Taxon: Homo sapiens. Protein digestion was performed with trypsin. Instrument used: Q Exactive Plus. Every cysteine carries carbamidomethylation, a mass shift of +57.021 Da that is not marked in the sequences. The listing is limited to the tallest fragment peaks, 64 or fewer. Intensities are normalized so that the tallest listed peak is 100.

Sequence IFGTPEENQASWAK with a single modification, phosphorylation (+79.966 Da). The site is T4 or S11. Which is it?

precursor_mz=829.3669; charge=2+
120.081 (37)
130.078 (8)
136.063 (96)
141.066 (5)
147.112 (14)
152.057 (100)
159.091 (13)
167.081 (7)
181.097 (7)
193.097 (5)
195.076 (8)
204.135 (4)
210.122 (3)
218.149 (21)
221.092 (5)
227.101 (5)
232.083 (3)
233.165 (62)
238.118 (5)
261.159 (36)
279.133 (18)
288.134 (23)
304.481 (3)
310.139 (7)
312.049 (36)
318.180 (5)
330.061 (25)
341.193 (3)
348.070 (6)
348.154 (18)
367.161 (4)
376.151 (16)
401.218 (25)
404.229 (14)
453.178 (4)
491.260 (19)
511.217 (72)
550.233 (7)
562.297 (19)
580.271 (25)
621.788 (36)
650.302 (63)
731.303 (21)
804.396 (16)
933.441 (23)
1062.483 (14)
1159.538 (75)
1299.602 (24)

The observation of y10++ at 580.271, y8 at 933.441 and y10 at 1159.538 is consistent with T4 and inconsistent with S11. It sits on T4: IFGT[+79.9663]PEENQASWAK.

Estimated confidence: very high
Peak identities: 1159.538 [y10], 650.302 [y12-H3PO4++], 233.165 [a2], 120.081 [imm. F], 621.788 [y11-H3PO4++], 261.159 [b2], 401.218 [b4-H3PO4], 580.271 [y10++], 1299.602 [y12-H3PO4], 933.441 [y8], 218.149 [y2], 562.297 [y5], 491.260 [y4], 804.396 [y7], 404.229 [y3], 147.112 [y1], 1062.483 [y9], 159.091 [imm. W], 227.101 [int(PE)], 318.180 [b3]